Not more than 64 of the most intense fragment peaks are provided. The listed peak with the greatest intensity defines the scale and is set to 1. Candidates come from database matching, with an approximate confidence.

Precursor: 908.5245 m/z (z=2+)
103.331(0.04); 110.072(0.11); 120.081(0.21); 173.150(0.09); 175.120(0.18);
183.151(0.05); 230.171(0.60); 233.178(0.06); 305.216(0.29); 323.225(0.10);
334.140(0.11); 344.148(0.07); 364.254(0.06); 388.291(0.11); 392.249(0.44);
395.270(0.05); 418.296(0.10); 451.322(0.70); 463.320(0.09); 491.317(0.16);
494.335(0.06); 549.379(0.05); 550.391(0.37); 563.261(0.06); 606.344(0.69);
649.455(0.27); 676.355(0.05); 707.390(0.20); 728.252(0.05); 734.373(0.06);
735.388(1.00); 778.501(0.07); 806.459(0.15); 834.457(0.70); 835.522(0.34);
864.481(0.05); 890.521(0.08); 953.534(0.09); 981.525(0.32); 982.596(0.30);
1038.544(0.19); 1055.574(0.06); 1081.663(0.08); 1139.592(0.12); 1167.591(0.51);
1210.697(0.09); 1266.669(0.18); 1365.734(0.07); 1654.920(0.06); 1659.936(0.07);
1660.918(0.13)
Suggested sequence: [TMTpro]-SVDEVFGEVVK[TMTpro] (prob. 99%)
Molecular formula: C70[13C]14H136N14[15N]4O25 | Calculated mass: 1815.0275 Da | Precursor error: +3.8 ppm | Intensity explained: 78% | Bond coverage: 10 of 10 | Organism: Mus musculus | Observed mass: 1815.034 Da
Fragment assignments: 451.322 -> y_1 | 550.391 -> y_2 | 649.455 -> y_3 | 778.501 -> y_4 | 835.522 -> y_5 | 982.596 -> y_6 | 1081.663 -> y_7 | 1210.697 -> y_8 | 392.249 -> b_1 | 491.317 -> b_2 | 606.344 -> b_3 | 735.388 -> b_4 | 834.457 -> b_5 | 981.525 -> b_6 | 1038.544 -> b_7 | 1167.591 -> b_8 | 1266.669 -> b_9 | 1365.734 -> b_10 | 364.254 -> a_1 | 463.320 -> a_2 | 707.390 -> a_4 | 806.459 -> a_5 | 953.534 -> a_6 | 1139.592 -> a_8 | 334.140 -> internal FGE | 344.148 -> internal VDE | 120.081 -> immonium F | 305.216 -> whole tag

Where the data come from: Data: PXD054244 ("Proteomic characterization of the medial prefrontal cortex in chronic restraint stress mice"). Species sampled: Mus musculus. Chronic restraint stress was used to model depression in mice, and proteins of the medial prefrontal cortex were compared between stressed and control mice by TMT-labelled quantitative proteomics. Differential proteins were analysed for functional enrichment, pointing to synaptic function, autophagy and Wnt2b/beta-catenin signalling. Proteins were proteolysed with trypsin. Run on Orbitrap Fusion Lumos.